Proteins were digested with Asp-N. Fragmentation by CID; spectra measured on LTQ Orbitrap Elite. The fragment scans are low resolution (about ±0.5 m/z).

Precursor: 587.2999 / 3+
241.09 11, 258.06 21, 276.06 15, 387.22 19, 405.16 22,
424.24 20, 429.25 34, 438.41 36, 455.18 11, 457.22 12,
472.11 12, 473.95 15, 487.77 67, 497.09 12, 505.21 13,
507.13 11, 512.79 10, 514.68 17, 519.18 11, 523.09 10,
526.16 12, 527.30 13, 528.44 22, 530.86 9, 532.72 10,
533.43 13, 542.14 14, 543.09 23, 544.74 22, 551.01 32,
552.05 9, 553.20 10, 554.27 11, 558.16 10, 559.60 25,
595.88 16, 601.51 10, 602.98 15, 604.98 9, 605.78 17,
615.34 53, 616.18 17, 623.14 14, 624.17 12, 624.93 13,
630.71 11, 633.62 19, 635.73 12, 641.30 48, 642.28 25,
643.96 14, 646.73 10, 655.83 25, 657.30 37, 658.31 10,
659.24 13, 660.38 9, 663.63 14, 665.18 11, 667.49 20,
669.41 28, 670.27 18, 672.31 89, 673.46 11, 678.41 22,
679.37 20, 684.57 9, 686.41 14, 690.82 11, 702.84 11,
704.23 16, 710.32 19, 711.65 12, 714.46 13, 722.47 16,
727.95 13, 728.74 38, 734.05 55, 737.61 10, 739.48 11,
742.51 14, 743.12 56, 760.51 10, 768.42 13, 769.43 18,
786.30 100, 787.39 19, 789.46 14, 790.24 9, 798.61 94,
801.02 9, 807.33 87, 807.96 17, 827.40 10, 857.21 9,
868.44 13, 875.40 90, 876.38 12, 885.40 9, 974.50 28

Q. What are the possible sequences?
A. DAAKALASFVNGPIEEQ (confidence 0.99)

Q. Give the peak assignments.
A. 786.30 y7; 798.61 b16-H2O++; 875.40 b9; 672.31 y6; 807.33 b16++; 487.77 b10++; 743.12 b15++; 734.05 b15-H2O++; 615.34 y5; 641.30 b7; 438.41 b9++; 429.25 b9-H2O++ or a5; 974.50 b10; 642.28 b7 13C; 678.41 b14++; 544.74 b11++; 405.16 y3; 258.06 b3; 616.18 y5 13C; 276.06 y2; 876.38 b9 13C; 457.22 b5; 673.46 y6 13C; 885.40 y8

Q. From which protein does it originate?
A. Elongation factor 3 (tef3, O94489), residues 31 to 47.

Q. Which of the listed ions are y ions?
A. y2, y3, y5, y6, y7 and y8.